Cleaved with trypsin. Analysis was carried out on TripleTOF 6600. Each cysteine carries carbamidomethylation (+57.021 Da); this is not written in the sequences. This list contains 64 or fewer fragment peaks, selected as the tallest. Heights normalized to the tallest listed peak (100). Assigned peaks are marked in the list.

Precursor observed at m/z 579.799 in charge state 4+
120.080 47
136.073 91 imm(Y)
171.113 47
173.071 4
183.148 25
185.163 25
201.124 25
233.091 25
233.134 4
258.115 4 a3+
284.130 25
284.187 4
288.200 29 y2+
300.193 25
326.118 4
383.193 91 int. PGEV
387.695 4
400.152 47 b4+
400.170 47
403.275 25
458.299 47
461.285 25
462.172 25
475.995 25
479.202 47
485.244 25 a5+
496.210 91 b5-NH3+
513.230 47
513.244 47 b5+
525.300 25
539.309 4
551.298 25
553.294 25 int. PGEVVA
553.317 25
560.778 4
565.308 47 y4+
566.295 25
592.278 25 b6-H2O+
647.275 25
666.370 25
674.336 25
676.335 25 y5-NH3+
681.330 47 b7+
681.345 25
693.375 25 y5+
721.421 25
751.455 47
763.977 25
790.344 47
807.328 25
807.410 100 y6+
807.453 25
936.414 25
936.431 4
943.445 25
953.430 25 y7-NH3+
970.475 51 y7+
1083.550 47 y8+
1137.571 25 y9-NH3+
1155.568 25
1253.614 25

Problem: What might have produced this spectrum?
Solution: NGNNLPAPGEVVALYNQYNIR (prob. 99%)

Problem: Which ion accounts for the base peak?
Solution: It is y6+ at m/z 807.410: the last 6 residues (NQYNIR), charge 1+.

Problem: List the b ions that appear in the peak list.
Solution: b4, b5 and b7.